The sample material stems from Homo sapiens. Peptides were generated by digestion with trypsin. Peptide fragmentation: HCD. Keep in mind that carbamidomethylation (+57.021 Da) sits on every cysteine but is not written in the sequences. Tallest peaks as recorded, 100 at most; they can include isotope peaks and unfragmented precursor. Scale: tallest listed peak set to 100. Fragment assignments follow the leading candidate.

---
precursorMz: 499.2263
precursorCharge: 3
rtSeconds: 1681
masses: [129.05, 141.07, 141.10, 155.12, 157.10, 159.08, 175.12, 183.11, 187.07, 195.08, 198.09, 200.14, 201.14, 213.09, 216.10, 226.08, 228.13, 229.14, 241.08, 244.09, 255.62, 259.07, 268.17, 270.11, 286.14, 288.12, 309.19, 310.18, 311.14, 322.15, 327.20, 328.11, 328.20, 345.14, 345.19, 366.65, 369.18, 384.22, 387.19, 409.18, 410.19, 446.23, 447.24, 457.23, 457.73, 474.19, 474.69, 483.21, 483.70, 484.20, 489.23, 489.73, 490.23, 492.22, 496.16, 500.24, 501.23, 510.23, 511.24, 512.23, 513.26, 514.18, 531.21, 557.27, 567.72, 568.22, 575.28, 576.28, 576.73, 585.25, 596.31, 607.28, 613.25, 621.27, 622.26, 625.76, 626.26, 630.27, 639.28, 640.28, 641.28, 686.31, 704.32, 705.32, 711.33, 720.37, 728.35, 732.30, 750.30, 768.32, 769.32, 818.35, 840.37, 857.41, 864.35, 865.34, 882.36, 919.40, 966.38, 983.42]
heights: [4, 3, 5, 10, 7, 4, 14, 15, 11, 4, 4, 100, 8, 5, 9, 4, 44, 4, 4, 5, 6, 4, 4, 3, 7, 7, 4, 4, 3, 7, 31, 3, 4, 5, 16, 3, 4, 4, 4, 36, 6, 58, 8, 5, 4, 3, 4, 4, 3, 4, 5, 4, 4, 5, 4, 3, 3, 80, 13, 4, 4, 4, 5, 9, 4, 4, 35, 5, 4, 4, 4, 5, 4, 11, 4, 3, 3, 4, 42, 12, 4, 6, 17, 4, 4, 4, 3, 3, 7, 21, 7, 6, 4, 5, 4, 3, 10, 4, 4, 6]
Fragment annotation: int(VG) = 157.10; int(GE-CO) = 159.08; y1 = 175.12; int(GE) = 187.07; int(TN-H2O) = 198.09; a2 = 200.14; a2+i = 201.14; int(TN) = 216.10; int(NE-H2O) = 226.08; b2 = 228.13; b2+i = 229.14; int(NE) = 244.09; y4²⁺ = 255.62; int(GET-H2O) = 270.11; int(VGE) = 286.14; int(GET) = 288.12; b3-H2O = 309.19; b3-NH3 = 310.18; y5-H2O²⁺ = 311.14; y2 = 322.15; b3 = 327.20; b3+i = 328.20; int(ETN) = 345.14; y3-CH4SO = 345.19; b4 = 384.22; int(VGET) = 387.19; y3 = 409.18; y3+i = 410.19; y4-CH4SO = 446.23; y4-CH4SO+i = 447.24; y8-H2O²⁺ = 483.21; y8-NH3²⁺ = 483.70; y4 = 510.23; y4+i = 511.24; b5 = 513.26; y5-CH4SO = 575.28; y5-CH4SO+i = 576.28; y10-NH3²⁺ = 576.73; b6-H2O = 596.31; y5-H2O = 621.27; y11-H2O²⁺ = 625.76; y11-H2O²⁺+i = 626.26; y5 = 639.28; y5+i = 640.28; y5+2i = 641.28; y6-CH4SO = 704.32; y6-CH4SO+i = 705.32; b7-NH3 = 711.33; b7 = 728.35; y6-H2O = 750.30; y6 = 768.32; y6+i = 769.32; b8-NH3 = 840.37; b8 = 857.41; y7-H2O = 864.35; y7 = 882.36; y8-CH4SO = 919.40; y8-NH3 = 966.38; y8 = 983.42
ID: NLVGETNEETSM(+15.99)R
Match probability: 99%
Formula: C58H98N18O26S | Monoisotopic mass: 1494.6620 Da | Backbone bonds with an ion: 11 of 12 | Source protein: ATP-dependent RNA helicase DHX8 (DHX8, Q14562) | Precursor neutral mass: 1494.657 Da | Order not shown by the fragments: N1-L2